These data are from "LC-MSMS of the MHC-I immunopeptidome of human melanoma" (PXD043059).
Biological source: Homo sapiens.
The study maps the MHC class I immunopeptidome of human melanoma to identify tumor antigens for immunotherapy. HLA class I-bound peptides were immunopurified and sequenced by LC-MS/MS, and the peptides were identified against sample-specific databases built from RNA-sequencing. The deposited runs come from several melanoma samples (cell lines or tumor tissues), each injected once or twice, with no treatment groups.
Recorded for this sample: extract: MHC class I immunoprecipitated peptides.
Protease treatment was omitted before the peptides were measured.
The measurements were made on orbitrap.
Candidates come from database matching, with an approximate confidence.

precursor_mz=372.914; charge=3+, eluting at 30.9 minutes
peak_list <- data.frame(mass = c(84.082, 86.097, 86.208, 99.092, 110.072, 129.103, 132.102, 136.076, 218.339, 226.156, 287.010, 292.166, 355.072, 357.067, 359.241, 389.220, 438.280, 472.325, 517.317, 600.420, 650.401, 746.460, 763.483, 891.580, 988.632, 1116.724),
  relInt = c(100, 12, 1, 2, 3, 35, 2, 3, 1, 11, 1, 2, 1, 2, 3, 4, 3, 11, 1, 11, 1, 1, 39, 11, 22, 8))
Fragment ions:
y1 +L: 132.102
y3 +RA: 359.241
y4 +L: 472.325
y5 +K: 600.420
y6 +Y: 763.483
y7 +K: 891.580
y8 +P: 988.632
b2 +KP: 226.156
b4 +KY: 517.317
y6-NH3: 746.460
p: 1116.724
int(KY): 292.166
int(PKY): 389.220
immonium K-NH3: 84.082
immonium L/I: 86.097
immonium Y: 136.076
Candidates, best first:
  KPKYKLRAL (99%)
Bonds covered: 7 of 8 | Precursor neutral mass: 1115.720 Da